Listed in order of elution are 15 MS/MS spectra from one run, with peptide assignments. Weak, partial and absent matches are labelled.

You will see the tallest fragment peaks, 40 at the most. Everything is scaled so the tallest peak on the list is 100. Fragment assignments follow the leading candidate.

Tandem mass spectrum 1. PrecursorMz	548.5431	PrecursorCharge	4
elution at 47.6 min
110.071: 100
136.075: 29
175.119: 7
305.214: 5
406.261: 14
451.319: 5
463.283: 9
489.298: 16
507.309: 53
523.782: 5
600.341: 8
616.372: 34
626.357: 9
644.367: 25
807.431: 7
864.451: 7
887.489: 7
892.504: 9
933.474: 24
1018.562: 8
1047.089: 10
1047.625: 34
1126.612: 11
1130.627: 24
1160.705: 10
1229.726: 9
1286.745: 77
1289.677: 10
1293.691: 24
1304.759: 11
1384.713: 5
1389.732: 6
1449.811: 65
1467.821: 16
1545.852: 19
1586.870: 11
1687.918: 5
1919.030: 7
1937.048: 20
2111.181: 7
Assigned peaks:
m/z 175.12: y1
m/z 1047.63: y6
m/z 1160.71: y7
m/z 1384.71: y9
m/z 406.26: b1
m/z 507.31: b2
m/z 644.37: b3
m/z 807.43: b4
m/z 864.45: b5
m/z 1229.73: y8-H3PO4
m/z 1286.75: y9-H3PO4
m/z 1449.81: y10-H3PO4
m/z 1586.87: y11-H3PO4
m/z 1687.92: y12-H3PO4
m/z 489.30: b2-H2O
m/z 626.36: b3-H2O
m/z 933.47: b6-H3PO4
m/z 523.78: b7-H3PO4++
m/z 616.37: a3
m/z 110.07: Imm-H
m/z 136.08: Imm-Y
m/z 305.21: intact tag
Assignment: (+304.21)-TTHYGS(+79.97)LPQK(+304.21)SQR
Match probability: 99%
PTMs: a TMTpro tag on the N-terminus, phosphorylation on S6 and a TMTpro tag on K10
Error: -0.5 ppm

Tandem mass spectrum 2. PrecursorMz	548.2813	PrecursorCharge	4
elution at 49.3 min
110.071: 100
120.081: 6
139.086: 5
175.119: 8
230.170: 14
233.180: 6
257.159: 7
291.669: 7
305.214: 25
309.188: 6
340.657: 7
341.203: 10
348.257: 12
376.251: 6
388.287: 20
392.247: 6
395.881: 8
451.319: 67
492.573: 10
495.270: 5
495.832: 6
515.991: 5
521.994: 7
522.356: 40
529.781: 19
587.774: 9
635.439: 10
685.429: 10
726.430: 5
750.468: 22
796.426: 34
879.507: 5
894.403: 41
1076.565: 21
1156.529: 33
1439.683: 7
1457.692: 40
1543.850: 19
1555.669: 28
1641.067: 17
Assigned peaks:
m/z 451.32: y1
m/z 522.36: y2
m/z 635.44: y3
m/z 750.47: y4
m/z 879.51: y5
m/z 587.77: b8++
m/z 1555.67: b11
m/z 309.19: b3-H3PO4++
m/z 495.27: b7-H3PO4++
m/z 1076.57: b8-H3PO4
m/z 1156.53: b8-H2O
m/z 1457.69: b11-H3PO4
m/z 110.07: Imm-H
m/z 305.21: intact tag
Assignment: (+304.21)-RSS(+79.97)DGSLSHEDLAK(+304.21)
Match probability: 55%
Alternatives: (+304.21)-RS(+79.97)SDGSLSHEDLAK(+304.21) [35%]; (+304.21)-RSSDGS(+79.97)LSHEDLAK(+304.21) [5%]

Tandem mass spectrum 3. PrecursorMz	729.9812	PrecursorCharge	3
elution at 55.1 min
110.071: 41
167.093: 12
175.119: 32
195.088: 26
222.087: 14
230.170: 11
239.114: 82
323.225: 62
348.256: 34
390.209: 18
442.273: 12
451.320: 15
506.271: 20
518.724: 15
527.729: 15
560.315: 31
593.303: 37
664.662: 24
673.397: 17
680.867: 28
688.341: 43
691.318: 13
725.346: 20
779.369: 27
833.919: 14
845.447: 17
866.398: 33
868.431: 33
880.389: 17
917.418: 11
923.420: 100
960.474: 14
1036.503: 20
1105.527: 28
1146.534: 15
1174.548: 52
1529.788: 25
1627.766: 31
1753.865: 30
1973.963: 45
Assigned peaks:
m/z 175.12: y1
m/z 506.27: y4
m/z 593.30: y5
m/z 779.37: y7
m/z 866.40: y8
m/z 923.42: y9
m/z 1036.50: y10
m/z 1105.53: y11-H3PO4
m/z 880.39: b5-H2O
m/z 527.73: b7-H3PO4++
m/z 110.07: Imm-H
Assignment: (+304.21)-T(+79.97)HSTSSS(+79.97)IGSGESPFSR
Match probability: 35%
Alternatives: (+304.21)-THS(+79.97)TSSS(+79.97)IGSGESPFSR [20%]; (+304.21)-T(+79.97)HS(+79.97)TSSSIGSGESPFSR [10%]; (+304.21)-T(+79.97)HSTS(+79.97)SSIGSGESPFSR [5%]

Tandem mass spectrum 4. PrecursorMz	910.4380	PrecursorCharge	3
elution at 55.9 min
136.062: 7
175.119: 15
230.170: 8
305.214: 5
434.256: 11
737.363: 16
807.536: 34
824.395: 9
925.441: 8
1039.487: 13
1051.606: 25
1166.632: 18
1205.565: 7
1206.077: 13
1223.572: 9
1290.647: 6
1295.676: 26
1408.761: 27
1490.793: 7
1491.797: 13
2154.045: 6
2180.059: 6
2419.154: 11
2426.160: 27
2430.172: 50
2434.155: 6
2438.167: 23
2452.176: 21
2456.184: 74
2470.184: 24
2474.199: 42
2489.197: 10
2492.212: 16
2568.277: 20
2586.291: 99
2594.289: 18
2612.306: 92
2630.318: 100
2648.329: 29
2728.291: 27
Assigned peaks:
m/z 175.12: y1
m/z 807.54: y4
m/z 1051.61: y6
m/z 1166.63: y7
m/z 1295.68: y8
m/z 1408.76: y9
m/z 434.26: b1
m/z 737.36: b4
m/z 824.40: b5
m/z 925.44: b6
m/z 1039.49: b7
m/z 1491.80: y10-H3PO4
m/z 1223.57: b9-H3PO4
m/z 305.21: intact tag
Assignment: (+304.21)-ESSESTNTT(+79.97)IEDEDTK(+304.21)VR
Match probability: 90%
Alternatives: (+304.21)-ESSESTNT(+79.97)TIEDEDTK(+304.21)VR [5%]
PTMs: a TMTpro tag on the N-terminus, phosphorylation on T9 and a TMTpro tag on K16
Error: -0.6 ppm

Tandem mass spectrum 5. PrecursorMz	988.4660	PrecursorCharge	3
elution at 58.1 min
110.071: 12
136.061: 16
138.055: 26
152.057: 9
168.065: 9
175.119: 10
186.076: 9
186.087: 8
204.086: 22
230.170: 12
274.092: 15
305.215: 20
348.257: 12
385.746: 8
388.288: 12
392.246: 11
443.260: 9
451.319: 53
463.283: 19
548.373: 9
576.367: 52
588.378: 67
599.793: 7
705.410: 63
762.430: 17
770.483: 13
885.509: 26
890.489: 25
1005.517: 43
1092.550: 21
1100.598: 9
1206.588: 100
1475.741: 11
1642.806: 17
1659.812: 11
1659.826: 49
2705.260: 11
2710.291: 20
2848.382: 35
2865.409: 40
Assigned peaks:
m/z 451.32: y1
m/z 588.38: y2
m/z 599.79: y7++
m/z 392.25: b1
m/z 463.28: b2
m/z 576.37: b3
m/z 705.41: b4
m/z 762.43: b5
m/z 890.49: b6
m/z 1005.52: b7
m/z 1092.55: b8
m/z 1206.59: b9
m/z 770.48: y4-H3PO4
m/z 385.75: y4-H3PO4++
m/z 885.51: y5-H3PO4
m/z 443.26: y5-H3PO4++
m/z 1100.60: y7-H3PO4
m/z 1475.74: y11-H3PO4
m/z 1659.83: y13-H3PO4
m/z 548.37: a3
m/z 186.09: internal GQ
m/z 110.07: Imm-H
m/z 305.22: intact tag
Assignment: (+304.21)-SALEGQDSNPSSSNSSQDS(+79.97)LHK(+304.21)
Match probability: 99%
PTMs: a TMTpro tag on the N-terminus, phosphorylation on S19 and a TMTpro tag on K22
Error: -1.4 ppm

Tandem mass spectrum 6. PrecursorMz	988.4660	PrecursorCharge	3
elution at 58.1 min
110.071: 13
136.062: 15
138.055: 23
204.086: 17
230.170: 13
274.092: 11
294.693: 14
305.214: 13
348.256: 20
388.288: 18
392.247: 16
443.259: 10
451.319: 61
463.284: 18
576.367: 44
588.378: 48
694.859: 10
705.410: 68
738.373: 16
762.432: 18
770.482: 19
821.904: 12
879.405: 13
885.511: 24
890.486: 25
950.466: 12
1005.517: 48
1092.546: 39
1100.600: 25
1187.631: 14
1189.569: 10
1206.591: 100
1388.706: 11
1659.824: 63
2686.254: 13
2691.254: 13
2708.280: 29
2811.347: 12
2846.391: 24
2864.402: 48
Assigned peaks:
m/z 451.32: y1
m/z 588.38: y2
m/z 294.69: y2++
m/z 879.41: y13++
m/z 392.25: b1
m/z 463.28: b2
m/z 576.37: b3
m/z 705.41: b4
m/z 762.43: b5
m/z 890.49: b6
m/z 1005.52: b7
m/z 1092.55: b8
m/z 1206.59: b9
m/z 770.48: y4-H3PO4
m/z 885.51: y5-H3PO4
m/z 443.26: y5-H3PO4++
m/z 1100.60: y7-H3PO4
m/z 1187.63: y8-H3PO4
m/z 1388.71: y10-H3PO4
m/z 694.86: y10-H3PO4++
m/z 738.37: y11-H3PO4++
m/z 1659.82: y13-H3PO4
m/z 1189.57: b9-NH3
m/z 110.07: Imm-H
m/z 305.21: intact tag
Assignment: (+304.21)-SALEGQDSNPSSSNSSQDS(+79.97)LHK(+304.21)
Match probability: 99%
PTMs: a TMTpro tag on the N-terminus, phosphorylation on S19 and a TMTpro tag on K22
Error: -1.4 ppm

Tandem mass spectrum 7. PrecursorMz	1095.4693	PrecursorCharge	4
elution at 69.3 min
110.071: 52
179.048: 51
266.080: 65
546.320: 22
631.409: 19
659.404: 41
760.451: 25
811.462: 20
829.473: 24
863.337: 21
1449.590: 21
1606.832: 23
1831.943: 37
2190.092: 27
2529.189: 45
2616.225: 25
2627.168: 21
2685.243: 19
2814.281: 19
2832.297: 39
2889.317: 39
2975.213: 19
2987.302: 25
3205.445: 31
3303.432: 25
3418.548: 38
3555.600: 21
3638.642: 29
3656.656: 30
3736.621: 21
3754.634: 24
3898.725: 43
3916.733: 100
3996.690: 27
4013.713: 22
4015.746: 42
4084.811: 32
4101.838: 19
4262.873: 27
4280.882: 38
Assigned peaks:
m/z 179.05: y1
m/z 266.08: y2
m/z 863.34: y7
m/z 1449.59: y13
m/z 2975.21: y27
m/z 2627.17: b22
m/z 2987.30: b26
m/z 3303.43: b29
m/z 3754.63: b33
m/z 546.32: b3-H3PO4
m/z 659.40: b4-H3PO4
m/z 760.45: b5-H3PO4
m/z 1606.83: b14-H3PO4
m/z 1831.94: b16-H3PO4
m/z 2190.09: b19-H3PO4
m/z 2529.19: b22-H3PO4
m/z 2616.23: b23-H3PO4
m/z 2832.30: b25-H3PO4
m/z 2889.32: b26-H3PO4
m/z 3205.45: b29-H3PO4
m/z 3418.55: b31-H3PO4
m/z 3555.60: b32-H3PO4
m/z 3656.66: b33-H3PO4
m/z 3736.62: b33-H2O
m/z 3916.73: b35-H3PO4
m/z 3996.69: b35-H2O
m/z 110.07: Imm-H
Assignment: (+304.21)-TAS(+79.97)LTSASSVDGSRPQPC(+57.02)THSDSSEGMGQVNHTMEVSC(+57.02)
Match probability: 75%
Alternatives: (+304.21)-T(+79.97)ASLTSASSVDGSRPQPC(+57.02)THSDSSEGMGQVNHTMEVSC(+57.02) [10%]

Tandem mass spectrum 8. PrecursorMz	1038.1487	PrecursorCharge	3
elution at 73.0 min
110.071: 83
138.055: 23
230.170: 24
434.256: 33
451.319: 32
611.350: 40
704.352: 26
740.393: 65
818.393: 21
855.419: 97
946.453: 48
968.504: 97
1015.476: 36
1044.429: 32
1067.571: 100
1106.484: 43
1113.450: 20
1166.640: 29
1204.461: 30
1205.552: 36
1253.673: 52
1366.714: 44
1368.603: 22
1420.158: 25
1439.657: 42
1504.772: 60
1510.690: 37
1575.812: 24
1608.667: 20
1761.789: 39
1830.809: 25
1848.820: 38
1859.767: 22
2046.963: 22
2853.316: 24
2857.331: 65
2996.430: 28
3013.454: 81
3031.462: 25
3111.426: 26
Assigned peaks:
m/z 451.32: y1
m/z 611.35: y2
m/z 740.39: y3
m/z 855.42: y4
m/z 968.50: y5
m/z 1067.57: y6
m/z 1166.64: y7
m/z 1253.67: y8
m/z 1504.77: y10
m/z 1575.81: y11
m/z 434.26: b1
m/z 1044.43: b6
m/z 1204.46: b7
m/z 1608.67: b11
m/z 1859.77: b13
m/z 704.35: b4-H3PO4
m/z 818.39: b5-H3PO4
m/z 946.45: b6-H3PO4
m/z 1106.48: b7-H3PO4
m/z 1205.55: b8-H3PO4
m/z 1439.66: b10-H3PO4
m/z 1510.69: b11-H3PO4
m/z 1761.79: b13-H3PO4
m/z 1848.82: b14-H3PO4
m/z 2046.96: b16-H3PO4
m/z 110.07: Imm-H
Assignment: (+304.21)-ES(+79.97)NSNQC(+57.02)VYAAHNSVVIDEC(+57.02)K(+304.21)
Match probability: 55%
Alternatives: (+304.21)-ESNS(+79.97)NQC(+57.02)VYAAHNSVVIDEC(+57.02)K(+304.21) [45%]

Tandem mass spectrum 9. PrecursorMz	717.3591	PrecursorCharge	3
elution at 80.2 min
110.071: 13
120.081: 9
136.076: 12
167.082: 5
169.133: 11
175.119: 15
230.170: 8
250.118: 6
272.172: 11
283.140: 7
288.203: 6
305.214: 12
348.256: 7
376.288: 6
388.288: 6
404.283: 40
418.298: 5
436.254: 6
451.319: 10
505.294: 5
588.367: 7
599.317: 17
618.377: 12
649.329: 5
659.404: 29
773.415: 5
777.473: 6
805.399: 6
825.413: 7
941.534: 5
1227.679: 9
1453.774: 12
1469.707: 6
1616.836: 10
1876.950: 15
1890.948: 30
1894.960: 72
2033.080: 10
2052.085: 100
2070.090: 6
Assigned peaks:
m/z 175.12: y1
m/z 288.20: y2
m/z 436.25: b1
m/z 599.32: b2
m/z 825.41: b4
m/z 1227.68: y12-H3PO4
m/z 1453.77: y14-H3PO4
m/z 1616.84: y15-H3PO4
m/z 136.08: Imm-Y
m/z 305.21: intact tag
Assignment: (+304.21)-MYPESTTGS(+79.97)PARLSLR
Match probability: 40%
Alternatives: (+304.21)-MYPESTTGSPARLS(+79.97)LR [20%]; (+304.21)-MYPES(+79.97)TTGSPARLSLR [15%]; (+304.21)-MYPEST(+79.97)TGSPARLSLR [10%]

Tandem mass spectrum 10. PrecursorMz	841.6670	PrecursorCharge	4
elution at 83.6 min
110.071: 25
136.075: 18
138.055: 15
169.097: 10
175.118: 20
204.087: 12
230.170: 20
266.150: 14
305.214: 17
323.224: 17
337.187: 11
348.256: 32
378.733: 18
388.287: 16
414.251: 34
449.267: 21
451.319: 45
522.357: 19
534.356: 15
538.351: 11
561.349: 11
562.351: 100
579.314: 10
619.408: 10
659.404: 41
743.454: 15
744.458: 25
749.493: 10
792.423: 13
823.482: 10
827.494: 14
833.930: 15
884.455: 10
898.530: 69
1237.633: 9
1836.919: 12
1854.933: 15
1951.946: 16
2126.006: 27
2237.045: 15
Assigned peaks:
m/z 175.12: y1
m/z 749.49: y4
m/z 1237.63: y8
m/z 833.93: y12++
m/z 884.46: y13++
m/z 1854.93: y14
m/z 449.27: b2
m/z 562.35: b3
m/z 659.40: b4
m/z 827.49: b6
m/z 898.53: b7
m/z 1836.92: y14-H2O
m/z 1951.95: y15-H2O
m/z 2126.01: y17-H3PO4
m/z 534.36: a3
m/z 169.10: internal PA
m/z 266.15: internal PPA
m/z 337.19: internal PPAA
m/z 579.31: internal PPAALE
m/z 305.21: intact tag
Assignment: (+304.21)-GSLPPAALESS(+79.97)DSTNTTIEDEDAK(+304.21)AR
Match probability: 30%
Alternatives: (+304.21)-GSLPPAALES(+79.97)SDSTNTTIEDEDAK(+304.21)AR [30%]; (+304.21)-GSLPPAALESSDS(+79.97)TNTTIEDEDAK(+304.21)AR [25%]

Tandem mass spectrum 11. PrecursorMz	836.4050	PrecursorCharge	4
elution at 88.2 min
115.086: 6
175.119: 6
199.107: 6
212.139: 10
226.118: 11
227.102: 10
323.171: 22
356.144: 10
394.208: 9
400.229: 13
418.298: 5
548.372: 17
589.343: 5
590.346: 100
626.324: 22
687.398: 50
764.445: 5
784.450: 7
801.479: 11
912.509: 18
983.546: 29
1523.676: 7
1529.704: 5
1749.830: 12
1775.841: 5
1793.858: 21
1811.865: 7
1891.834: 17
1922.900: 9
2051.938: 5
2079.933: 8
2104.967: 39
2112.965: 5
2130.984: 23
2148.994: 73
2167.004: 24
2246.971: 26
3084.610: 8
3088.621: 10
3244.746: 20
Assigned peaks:
m/z 175.12: y1
m/z 400.23: y3
m/z 626.32: y5
m/z 1891.83: y16
m/z 2246.97: y19
m/z 418.30: b1
m/z 590.35: b3
m/z 687.40: b4
m/z 784.45: b5
m/z 912.51: b6
m/z 983.55: b7
m/z 1793.86: y16-H3PO4
m/z 1922.90: y17-H3PO4
m/z 2051.94: y18-H3PO4
m/z 2148.99: y19-H3PO4
m/z 199.11: internal PE-CO
m/z 226.12: internal PQ
m/z 227.10: internal PE
m/z 323.17: internal PPQ
m/z 356.14: internal PEE
m/z 394.21: internal PPQA
Assignment: (+304.21)-IGDPPQALPEEPMEVQGAERTS(+79.97)PEPQR
Match probability: 90%
Alternatives: (+304.21)-IGDPPQALPEEPMEVQGAERT(+79.97)SPEPQR [10%]
PTMs: a TMTpro tag on the N-terminus and phosphorylation on S22
Error: -0.4 ppm

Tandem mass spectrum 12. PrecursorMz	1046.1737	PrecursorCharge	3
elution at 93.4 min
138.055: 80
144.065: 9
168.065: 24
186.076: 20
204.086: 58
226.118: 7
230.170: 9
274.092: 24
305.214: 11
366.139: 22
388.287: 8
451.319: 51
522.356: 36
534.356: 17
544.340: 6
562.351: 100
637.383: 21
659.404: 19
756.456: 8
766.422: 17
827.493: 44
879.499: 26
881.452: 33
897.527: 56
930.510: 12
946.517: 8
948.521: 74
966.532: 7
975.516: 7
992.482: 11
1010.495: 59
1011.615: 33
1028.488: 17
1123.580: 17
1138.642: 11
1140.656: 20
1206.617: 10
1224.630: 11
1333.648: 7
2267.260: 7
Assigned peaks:
m/z 451.32: y1
m/z 522.36: y2
m/z 637.38: y3
m/z 766.42: y4
m/z 881.45: y5
m/z 1010.50: y6
m/z 1123.58: y7
m/z 1224.63: y8
m/z 562.35: b3
m/z 659.40: b4
m/z 756.46: b5
m/z 827.49: b6
m/z 1011.62: b8
m/z 1140.66: b9
m/z 992.48: y6-H2O
m/z 1206.62: y8-H2O
m/z 544.34: b3-H2O
m/z 534.36: a3
m/z 305.21: intact tag
Assignment: (+304.21)-GSLPPAALESS(+79.97)DSTNTTIEDEDAK(+304.21)
Match probability: 25%
Alternatives: (+304.21)-GSLPPAALES(+79.97)SDSTNTTIEDEDAK(+304.21) [25%]; (+304.21)-GSLPPAALESSDS(+79.97)TNTTIEDEDAK(+304.21) [25%]; (+304.21)-GSLPPAALESSDST(+79.97)NTTIEDEDAK(+304.21) [10%]

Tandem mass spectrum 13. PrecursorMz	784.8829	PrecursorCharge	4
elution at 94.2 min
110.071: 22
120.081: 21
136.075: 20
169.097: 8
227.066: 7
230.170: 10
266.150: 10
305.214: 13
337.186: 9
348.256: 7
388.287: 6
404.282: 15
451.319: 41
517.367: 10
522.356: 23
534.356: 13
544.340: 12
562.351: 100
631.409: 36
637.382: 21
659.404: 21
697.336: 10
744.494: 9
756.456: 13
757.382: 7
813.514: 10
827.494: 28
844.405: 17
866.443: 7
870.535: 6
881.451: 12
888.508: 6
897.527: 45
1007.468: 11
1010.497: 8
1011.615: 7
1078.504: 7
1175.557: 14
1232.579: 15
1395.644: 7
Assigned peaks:
m/z 451.32: y1
m/z 522.36: y2
m/z 637.38: y3
m/z 881.45: y5
m/z 1010.50: y6
m/z 562.35: b3
m/z 659.40: b4
m/z 756.46: b5
m/z 827.49: b6
m/z 1011.62: b8
m/z 544.34: b3-H2O
m/z 534.36: a3
m/z 631.41: a4
m/z 169.10: internal PA
m/z 266.15: internal PPA
m/z 337.19: internal PPAA
m/z 305.21: intact tag
Assignment: (+304.21)-GSLPPAALES(+79.97)SDSTNTTIEDEDAK(+304.21)
Match probability: 20%
Alternatives: (+304.21)-GSLPPAALESS(+79.97)DSTNTTIEDEDAK(+304.21) [15%]; (+304.21)-GSLPPAALESSDS(+79.97)TNTTIEDEDAK(+304.21) [15%]; (+304.21)-GSLPPAALESSDSTNT(+79.97)TIEDEDAK(+304.21) [15%]

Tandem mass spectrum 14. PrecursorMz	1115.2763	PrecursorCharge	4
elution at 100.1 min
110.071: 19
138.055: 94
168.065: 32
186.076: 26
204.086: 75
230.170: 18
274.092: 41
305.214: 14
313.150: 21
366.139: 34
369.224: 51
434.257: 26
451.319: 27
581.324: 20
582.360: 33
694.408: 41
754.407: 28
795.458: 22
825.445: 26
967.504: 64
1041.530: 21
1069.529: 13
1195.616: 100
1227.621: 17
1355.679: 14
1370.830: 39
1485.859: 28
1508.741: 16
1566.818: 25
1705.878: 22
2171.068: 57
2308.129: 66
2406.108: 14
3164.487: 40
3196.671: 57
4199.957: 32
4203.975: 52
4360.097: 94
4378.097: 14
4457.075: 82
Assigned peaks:
m/z 451.32: y1
m/z 582.36: y2
m/z 754.41: y4
m/z 825.45: y5
m/z 1370.83: y7
m/z 1485.86: y8
m/z 2406.11: y15
m/z 434.26: b1
m/z 581.32: b2
m/z 694.41: b3
m/z 795.46: b4
m/z 967.50: b6
m/z 1195.62: b8
m/z 1508.74: b11
m/z 2171.07: y14-H3PO4
m/z 2308.13: y15-H3PO4
m/z 110.07: Imm-H
m/z 305.21: intact tag
Assignment: (+304.21)-EFITGDVEPTDAESAWHS(+79.97)ENEEDDK(+304.21)LAGDMK(+304.21)
Match probability: 95%
PTMs: a TMTpro tag on the N-terminus, phosphorylation on S18, a TMTpro tag on K25 and a TMTpro tag on K31
Error: +1.0 ppm

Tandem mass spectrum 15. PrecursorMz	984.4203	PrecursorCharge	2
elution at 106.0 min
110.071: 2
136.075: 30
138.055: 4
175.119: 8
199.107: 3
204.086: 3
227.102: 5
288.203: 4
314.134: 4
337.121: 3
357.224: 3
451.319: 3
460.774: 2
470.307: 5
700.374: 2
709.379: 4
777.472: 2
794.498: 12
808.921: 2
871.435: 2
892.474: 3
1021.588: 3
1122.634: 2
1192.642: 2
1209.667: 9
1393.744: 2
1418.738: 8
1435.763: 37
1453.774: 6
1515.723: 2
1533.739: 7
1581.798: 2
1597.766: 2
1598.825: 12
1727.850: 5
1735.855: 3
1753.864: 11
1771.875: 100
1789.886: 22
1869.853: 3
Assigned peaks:
m/z 175.12: y1
m/z 288.20: y2
m/z 892.47: y7
m/z 337.12: b2
m/z 357.22: y3-H3PO4
m/z 470.31: y4-H3PO4
m/z 794.50: y7-H3PO4
m/z 1533.74: y14-H3PO4
m/z 314.13: internal PES
m/z 136.08: Imm-Y
Assignment: (+42.01)-MYPESTTGS(+79.97)PARLS(+79.97)LR
Match probability: 60%
Alternatives: (+42.01)-MYPES(+79.97)TTGSPARLS(+79.97)LR [15%]; (+42.01)-MYPESTT(+79.97)GSPARLS(+79.97)LR [5%]; (+42.01)-MYPEST(+79.97)TGSPARLS(+79.97)LR [5%]

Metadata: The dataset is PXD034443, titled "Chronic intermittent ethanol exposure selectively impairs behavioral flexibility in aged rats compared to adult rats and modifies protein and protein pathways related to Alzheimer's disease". This one is from Rattus norvegicus. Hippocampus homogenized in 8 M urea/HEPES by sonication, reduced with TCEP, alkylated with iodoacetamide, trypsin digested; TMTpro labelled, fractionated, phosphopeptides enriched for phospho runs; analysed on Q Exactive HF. Experimental condition: material: hippocampus; time: aged (70 weeks old at start); extract: phosphopeptide enrichment; tmt mix: ethanol gavage and water gavage rats; fraction: 4. The proteins had been digested by trypsin. MS instrument: Q Exactive HF.